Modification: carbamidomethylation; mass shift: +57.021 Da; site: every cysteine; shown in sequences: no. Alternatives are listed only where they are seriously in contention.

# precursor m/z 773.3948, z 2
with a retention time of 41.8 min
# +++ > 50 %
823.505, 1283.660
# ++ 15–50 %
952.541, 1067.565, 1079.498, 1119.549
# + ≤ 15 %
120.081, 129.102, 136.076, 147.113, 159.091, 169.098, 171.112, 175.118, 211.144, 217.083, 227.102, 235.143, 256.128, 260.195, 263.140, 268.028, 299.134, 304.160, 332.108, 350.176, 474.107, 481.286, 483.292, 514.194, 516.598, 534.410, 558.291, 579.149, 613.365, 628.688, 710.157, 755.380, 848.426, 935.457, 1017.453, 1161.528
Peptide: YVSEDEPLPLVER
Confidence: 99%
Alternative assignments: none in contention
Calculated mass: 1544.7722 Da | Matched intensity: 62% | From protein: Aminoglycoside phosphotransferase domain-containing protein (CHLRE_07g334350v5, A0A2K3DK39) | Organism: Chlamydomonas reinhardtii | Neutral mass: 1544.775 Da | Stretches of unproven order: Y1-V2, P7-L8, P9-V11
Labelled peaks: immonium Y at 136.076 | y1 at 175.118 | internal-PL at 211.144 | internal-SE at 217.083 | internal-EP at 227.102 | a2 at 235.143 | b2 at 263.140 | y2 at 304.160 | internal-SED at 332.108 | b3 at 350.176 | y5 at 613.365 | y7 at 823.505 | y8 at 952.541 | y9 at 1067.565 | y11 at 1283.660

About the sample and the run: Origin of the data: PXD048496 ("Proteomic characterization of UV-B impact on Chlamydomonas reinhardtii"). The sample is from Chlamydomonas reinhardtii. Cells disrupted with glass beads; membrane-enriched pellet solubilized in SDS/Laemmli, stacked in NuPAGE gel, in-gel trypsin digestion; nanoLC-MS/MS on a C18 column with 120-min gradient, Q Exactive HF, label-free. Conditions of this sample: material: cells, membrane-enriched pellet; treatment: UV-B; time: 16 h; medium: High Salt Medium. Digestion enzyme: trypsin. The measurements were made on Q Exactive HF.